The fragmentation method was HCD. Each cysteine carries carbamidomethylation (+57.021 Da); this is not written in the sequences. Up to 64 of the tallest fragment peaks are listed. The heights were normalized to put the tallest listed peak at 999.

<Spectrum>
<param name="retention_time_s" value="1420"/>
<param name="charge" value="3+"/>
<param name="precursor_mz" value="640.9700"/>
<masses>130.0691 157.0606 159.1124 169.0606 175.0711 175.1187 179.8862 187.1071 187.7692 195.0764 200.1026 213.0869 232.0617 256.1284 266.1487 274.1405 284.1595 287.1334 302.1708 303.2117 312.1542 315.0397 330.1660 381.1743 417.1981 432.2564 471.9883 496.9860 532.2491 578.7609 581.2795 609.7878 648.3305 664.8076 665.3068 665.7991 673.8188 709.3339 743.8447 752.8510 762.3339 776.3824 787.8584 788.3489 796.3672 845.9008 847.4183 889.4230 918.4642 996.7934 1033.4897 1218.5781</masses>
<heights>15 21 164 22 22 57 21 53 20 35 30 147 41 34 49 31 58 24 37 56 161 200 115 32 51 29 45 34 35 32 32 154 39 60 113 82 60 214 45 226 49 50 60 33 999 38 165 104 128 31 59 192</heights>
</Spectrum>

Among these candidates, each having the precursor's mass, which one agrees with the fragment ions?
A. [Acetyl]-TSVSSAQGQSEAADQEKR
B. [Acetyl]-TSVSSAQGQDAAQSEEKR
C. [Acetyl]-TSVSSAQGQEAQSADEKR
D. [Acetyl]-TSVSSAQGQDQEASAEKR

Chosen: B ([Acetyl]-TSVSSAQGQDAAQSEEKR). Matched ions (b and y): 15 for A, 19 for B, 16 for C and 16 for D.

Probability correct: 99%
Fragment matches: 157.0606 internal SS-H2O, 159.1124 internal SV-CO, 175.0711 internal SS, 175.1187 y1, 187.1071 internal SV, 200.1026 internal AQ, 213.0869 b2-H2O, 256.1284 internal SVS-H2O, 274.1405 internal SVS, 287.1334 internal SAQ, 302.1708 a3, 303.2117 y2, 312.1542 b3-H2O, 330.1660 b3, 417.1981 b4, 432.2564 y3, 581.2795 y10++, 609.7878 y11++, 648.3305 y5, 664.8076 y12-H2O++, 665.3068 y12-NH3++, 673.8188 y12++, 709.3339 y13++, 743.8447 y14-H2O++, 752.8510 y14++, 776.3824 y6, 787.8584 y15-NH3++, 796.3672 y15++, 845.9008 y16++, 847.4183 y7, 889.4230 y17++, 918.4642 y8, 1033.4897 y9, 1218.5781 y11